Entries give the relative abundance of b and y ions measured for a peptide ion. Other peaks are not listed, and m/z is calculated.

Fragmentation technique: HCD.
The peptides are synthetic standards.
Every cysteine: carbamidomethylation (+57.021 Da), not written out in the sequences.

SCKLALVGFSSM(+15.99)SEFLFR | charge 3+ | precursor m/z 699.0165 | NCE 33
175.119 27 y1
248.070 15 b2
322.187 28 y2
376.165 6 b3
415.234 2 b8++
435.271 23 y3
473.229 7 y7++
489.249 10 b4
516.745 2 y8++
532.284 5 b10++
560.286 25 b5
582.340 46 y4
662.306 2 y11++
673.370 36 b6
711.382 29 y5
772.439 25 b7
798.414 100 y6
829.460 33 b8
945.450 23 y7
976.528 11 b9
1032.482 28 y8
1063.560 2 b10
1119.514 28 y9
1266.582 4 y10
1323.604 10 y11

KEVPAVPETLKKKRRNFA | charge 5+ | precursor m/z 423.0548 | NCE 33
227.637 1 b4++
237.123 1 y2
258.145 6 b2
332.188 1 y5++
357.213 32 b3
396.235 3 y6++
421.267 3 y10+++
454.266 8 b4
460.283 8 y7++
464.281 3 y11+++
496.632 100 y12+++
524.330 11 y8++
525.303 77 b5
580.872 11 y9++
624.372 2 b6
631.396 81 y10++
660.898 4 b12++
695.917 83 y11++
744.444 15 y12++
793.978 1 y13++
829.497 1 y14++

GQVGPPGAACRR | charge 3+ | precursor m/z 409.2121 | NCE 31
175.119 8 y1
186.087 39 b2
246.129 1 y3++
281.648 1 y4++
285.156 3 b3
317.166 1 y5++
331.220 1 y2
342.177 1 b4
345.677 2 y6++
394.203 23 y7++
442.730 30 y8++
471.240 100 y9++
491.251 1 y3
520.775 69 y10++
562.288 1 y4
633.325 1 y5
690.346 2 y6
787.399 6 y7
884.452 2 y8

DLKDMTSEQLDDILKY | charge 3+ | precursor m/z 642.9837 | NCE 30
182.081 65 y1
229.118 29 b2
310.176 100 y2
352.668 4 b6++
357.213 5 b3
383.703 1 y6++
396.184 2 b7++
423.260 33 y3
440.245 8 y7++
460.705 18 b8++
472.240 10 b4
504.274 6 y8++
524.734 13 b9++
536.344 14 y4
568.795 2 y9++
581.276 11 b10++
603.281 26 b5
638.790 3 b11++
651.371 27 y5
696.303 20 b12++
704.328 39 b6
752.845 6 b13++
766.398 93 y6
791.360 27 b7
809.387 1 b14++
849.916 5 y14++
879.482 61 y7
920.403 27 b8
1007.541 23 y8
1048.462 37 b9
1136.583 4 y9
1161.546 2 b10
1223.615 2 y10
1276.573 3 b11
1391.599 15 b12
1504.684 6 b13
1617.768 5 b14

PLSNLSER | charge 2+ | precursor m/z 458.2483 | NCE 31
175.119 14 y1
211.144 21 b2
298.176 6 b3
391.194 8 y3
504.278 7 y4
618.321 19 y5
705.353 100 y6
818.437 49 y7